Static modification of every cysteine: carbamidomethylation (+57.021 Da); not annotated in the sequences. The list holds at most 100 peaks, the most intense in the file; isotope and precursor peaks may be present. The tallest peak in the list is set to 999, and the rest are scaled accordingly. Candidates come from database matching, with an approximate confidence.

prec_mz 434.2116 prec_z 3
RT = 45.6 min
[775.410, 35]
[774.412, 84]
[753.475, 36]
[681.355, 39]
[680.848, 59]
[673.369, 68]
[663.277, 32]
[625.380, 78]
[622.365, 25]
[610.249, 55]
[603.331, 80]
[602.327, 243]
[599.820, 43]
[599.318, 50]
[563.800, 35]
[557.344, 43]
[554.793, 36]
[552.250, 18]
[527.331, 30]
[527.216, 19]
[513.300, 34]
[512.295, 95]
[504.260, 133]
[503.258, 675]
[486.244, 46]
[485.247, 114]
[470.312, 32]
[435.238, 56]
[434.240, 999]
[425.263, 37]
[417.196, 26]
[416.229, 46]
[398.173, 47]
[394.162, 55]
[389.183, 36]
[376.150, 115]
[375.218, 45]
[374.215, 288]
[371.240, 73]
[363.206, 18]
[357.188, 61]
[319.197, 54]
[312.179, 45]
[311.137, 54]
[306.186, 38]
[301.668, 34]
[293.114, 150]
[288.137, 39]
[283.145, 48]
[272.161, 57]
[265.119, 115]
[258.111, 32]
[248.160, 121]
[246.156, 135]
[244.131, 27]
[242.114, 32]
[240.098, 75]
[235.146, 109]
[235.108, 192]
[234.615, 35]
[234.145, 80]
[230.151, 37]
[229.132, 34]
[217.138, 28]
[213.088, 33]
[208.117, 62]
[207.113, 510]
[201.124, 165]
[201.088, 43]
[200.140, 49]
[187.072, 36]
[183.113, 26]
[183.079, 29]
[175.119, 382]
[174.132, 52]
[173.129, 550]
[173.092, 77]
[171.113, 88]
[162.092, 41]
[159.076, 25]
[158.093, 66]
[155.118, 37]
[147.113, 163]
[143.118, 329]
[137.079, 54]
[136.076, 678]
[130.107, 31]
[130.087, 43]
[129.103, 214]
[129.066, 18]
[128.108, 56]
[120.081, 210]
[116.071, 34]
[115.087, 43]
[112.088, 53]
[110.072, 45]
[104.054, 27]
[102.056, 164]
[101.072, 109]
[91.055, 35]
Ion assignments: y1 +R 175.119; y2 +A 246.156; y3 +Q 374.215; y4 +E 503.258; y5 +V 602.327; y5^2+ 301.668; y6 +A 673.369; y7 +T 774.412; b2 +SF 235.108; b3 +Y 398.173; b4 +E 527.216; y1-NH3 158.093; y2-NH3 229.132; y3-NH3 357.188; y4-H2O 485.247; b5-H2O 610.249; a2 207.113; AV-CO internal 143.118; AV internal 171.113; TA internal 173.092; EQ-H2O internal 240.098; EQ internal 258.111; YE-CO internal 265.119; FY-CO internal 283.145; YE internal 293.114; FY internal 311.137; YET-H2O internal 376.150; YET internal 394.162; imm Q 101.072; imm E 102.056; imm R-NH3 112.088; imm F 120.081; imm Y 136.076; imm Y isotope 137.079; a2 isotope 208.117; y3 isotope 375.218; y4 isotope 504.260; y5 isotope 603.331; y7 isotope 775.410
Match: SFYETAVEQAR
Conf.: 99%
Theoretical neutral mass: 1299.6095 Da; Share of listed intensity explained: 56%; Protein: aldehyde dehydrogenase (NAD(+)) (Pden_2755, A1B5P5); Protein positions: 296-306; Organism: Paracoccus denitrificans; Stretches of unproven order: S1-F2
Further peaks fit a co-eluting peptide: TVAVYAEEDKLSLHR, charge 4, m/z 433.48; its peaks: b2 201.124; b3 272.161; y2 312.179; y3 425.263; y4 512.295; y5 625.380; y6 753.475

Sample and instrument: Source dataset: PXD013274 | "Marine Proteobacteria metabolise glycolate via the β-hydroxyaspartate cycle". Taxon: Paracoccus denitrificans PD1222. Recorded for this sample: strain: PD1222; material: cells; time: mid-exponential phase; extract: SDS lysate, tryptic peptides (SP3). The digest was prepared with trypsin. Measurements were performed with Q Exactive as the instrument.